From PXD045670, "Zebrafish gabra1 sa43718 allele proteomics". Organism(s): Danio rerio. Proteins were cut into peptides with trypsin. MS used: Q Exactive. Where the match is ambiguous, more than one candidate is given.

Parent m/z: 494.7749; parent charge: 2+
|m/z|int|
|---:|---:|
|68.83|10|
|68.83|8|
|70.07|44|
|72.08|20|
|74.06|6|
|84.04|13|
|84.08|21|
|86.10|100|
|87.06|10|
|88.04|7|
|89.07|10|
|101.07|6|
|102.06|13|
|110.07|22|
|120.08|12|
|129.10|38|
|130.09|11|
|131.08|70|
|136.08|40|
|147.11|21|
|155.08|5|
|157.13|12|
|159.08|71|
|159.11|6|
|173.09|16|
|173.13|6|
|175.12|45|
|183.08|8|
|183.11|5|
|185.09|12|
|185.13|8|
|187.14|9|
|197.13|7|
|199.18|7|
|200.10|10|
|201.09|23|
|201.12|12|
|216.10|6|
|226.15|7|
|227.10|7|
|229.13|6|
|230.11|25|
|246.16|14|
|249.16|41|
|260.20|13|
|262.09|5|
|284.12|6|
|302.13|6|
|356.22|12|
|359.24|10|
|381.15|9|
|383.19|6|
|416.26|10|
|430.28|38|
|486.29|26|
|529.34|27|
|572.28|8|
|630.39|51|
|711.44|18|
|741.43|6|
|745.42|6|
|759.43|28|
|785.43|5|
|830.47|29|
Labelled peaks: immonium V 72.08 | immonium T 74.06 | immonium E-H2O 84.04 | immonium L/I 86.10 | immonium E 102.06 | a_2+ 131.08 | int(AI-CO) 157.13 | b_2+ 159.08 | int(AE-CO) 173.09 | int(TV-CO) 173.13 | y_1+ 175.12 | int(AE-H2O) 183.08 | int(TV-H2O) 183.11 | int(AI) 185.13 | int(AE) 201.09 | int(TV) 201.12 | y_2-NH3+ 229.13 | b_3+ 230.11 | y_2+ 246.16 | int(AET-H2O) 284.12 | int(AET) 302.13 | y_3+ 359.24 | y_4+ 430.28 | y_5+ 529.34 | y_6+ 630.39 | y_7-H2O+ 741.43 | y_7+ 759.43 | y_8+ 830.47
Best candidate: SAAETVAIAR (99%)
Error: +0.3 ppm | Explained intensity: 58% | Backbone bonds with an ion: 8 of 9 | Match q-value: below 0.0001 | From protein: Dihydropyrimidinase-related protein 1 (crmp1, A0A8M2B701) | Location: 361-370 | Neutral mass: 987.535 Da | Residues the ladder does not order: S1-A2